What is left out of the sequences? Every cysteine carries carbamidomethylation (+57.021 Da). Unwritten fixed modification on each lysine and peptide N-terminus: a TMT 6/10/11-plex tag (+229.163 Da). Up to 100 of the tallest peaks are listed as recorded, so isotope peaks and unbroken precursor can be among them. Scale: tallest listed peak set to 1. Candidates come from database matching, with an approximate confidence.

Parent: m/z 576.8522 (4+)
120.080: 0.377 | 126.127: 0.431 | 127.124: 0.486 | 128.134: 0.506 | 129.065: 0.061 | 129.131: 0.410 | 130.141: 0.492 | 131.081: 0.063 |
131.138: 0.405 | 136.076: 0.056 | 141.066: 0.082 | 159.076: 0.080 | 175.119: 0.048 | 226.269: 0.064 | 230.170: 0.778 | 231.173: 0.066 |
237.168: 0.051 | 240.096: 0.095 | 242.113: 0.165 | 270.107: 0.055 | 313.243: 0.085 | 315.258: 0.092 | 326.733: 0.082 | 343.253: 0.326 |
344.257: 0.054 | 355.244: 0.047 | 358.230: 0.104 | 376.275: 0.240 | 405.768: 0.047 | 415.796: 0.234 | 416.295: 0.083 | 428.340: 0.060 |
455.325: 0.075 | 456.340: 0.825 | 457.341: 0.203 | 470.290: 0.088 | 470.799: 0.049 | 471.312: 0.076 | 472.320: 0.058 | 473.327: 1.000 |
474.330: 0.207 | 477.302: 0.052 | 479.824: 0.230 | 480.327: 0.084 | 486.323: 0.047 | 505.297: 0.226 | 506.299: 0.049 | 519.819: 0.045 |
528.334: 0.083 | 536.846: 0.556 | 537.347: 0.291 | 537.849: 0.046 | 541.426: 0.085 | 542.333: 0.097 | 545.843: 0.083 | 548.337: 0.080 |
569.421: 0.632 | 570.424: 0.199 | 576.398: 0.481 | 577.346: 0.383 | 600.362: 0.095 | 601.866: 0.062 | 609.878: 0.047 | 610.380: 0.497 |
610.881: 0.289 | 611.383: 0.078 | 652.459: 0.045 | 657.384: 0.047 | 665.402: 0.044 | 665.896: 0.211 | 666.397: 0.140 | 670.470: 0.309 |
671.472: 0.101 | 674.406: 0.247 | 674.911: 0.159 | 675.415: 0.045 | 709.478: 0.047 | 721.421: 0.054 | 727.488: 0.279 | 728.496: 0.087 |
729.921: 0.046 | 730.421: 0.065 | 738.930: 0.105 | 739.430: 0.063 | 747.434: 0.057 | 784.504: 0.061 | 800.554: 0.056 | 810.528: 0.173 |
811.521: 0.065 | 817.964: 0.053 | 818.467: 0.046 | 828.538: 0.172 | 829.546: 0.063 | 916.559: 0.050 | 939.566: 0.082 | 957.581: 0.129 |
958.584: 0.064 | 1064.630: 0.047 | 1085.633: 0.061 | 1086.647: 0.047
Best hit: LLITGTEQFNQKPK (confident)
PTMs: only the fixed ones
Chemical formula: C97[13C]12H181N22[15N]3O28
Calculated monoisotopic mass: 2303.3822 Da
Precursor error: -1.1 ppm
Explained intensity: 82%
Cleavages seen: 13 of 13
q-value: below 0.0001
Protein: Golgi-specific brefeldin A-resistance guanine nucleotide exchange factor 1 (GBF1, Q92538)
Precursor neutral mass: 2303.380 Da
Residues the ladder does not order: none
Identified fragments: 376.275 y_1, 473.327 y_2, 237.168 y_2(2+), 415.796 y_3(2+), 479.824 y_4(2+), 536.846 y_5(2+), 358.230 y_5(3+), 610.380 y_6(2+), 674.406 y_7(2+), 738.930 y_8(2+), 817.964 y_10(2+), 343.253 b_1, 456.340 b_2, 569.421 b_3, 670.470 b_4, 727.488 b_5, 828.538 b_6, 957.581 b_7, 1085.633 b_8, 471.312 y_4-NH3(2+), 528.334 y_5-NH3(2+), 601.866 y_6-NH3(2+), 665.896 y_7-NH3(2+), 729.921 y_8-H2O(2+), 730.421 y_8-NH3(2+), 652.459 b_4-H2O, 709.478 b_5-H2O, 810.528 b_6-H2O, 939.566 b_7-H2O, 315.258 a_1, 428.340 a_2, 541.426 a_3, 131.081 int. TG-CO, 141.066 int. TG-H2O, 159.076 int. TG, 486.323 int. QK, 600.362 int. NQK, 747.434 int. FNQK, 120.080 imm(F), 230.170 tag ion, 126.127 tag reporter, 127.124 tag reporter, 128.134 tag reporter, 129.131 tag reporter, 130.141 tag reporter, 131.138 tag reporter, 231.173 tag ion 13C, 344.257 b_1 13C, 416.295 y_3(2+) 13C, 457.341 b_2 13C, 474.330 y_2 13C, 480.327 y_4(2+) 13C, 537.347 y_5(2+) 13C, 537.849 y_5(2+) 13C2, 570.424 b_3 13C, 610.881 y_6(2+) 13C, 611.383 y_6(2+) 13C2, 666.397 y_7-NH3(2+) 13C, 671.472 b_4 13C, 674.911 y_7(2+) 13C, 675.415 y_7(2+) 13C2, 728.496 b_5 13C, 739.430 y_8(2+) 13C, 818.467 y_10(2+) 13C, 829.546 b_6 13C, 958.584 b_7 13C

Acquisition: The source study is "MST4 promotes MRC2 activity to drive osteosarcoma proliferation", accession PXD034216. The sample derives from Homo sapiens. The sample: strain: SaOS-2; material: osteosarcoma cells; tmt mix: MST4 overexpression and empty vector control, three replicates each. The protease here was trypsin. Fragmentation by HCD; spectra measured on Orbitrap Fusion.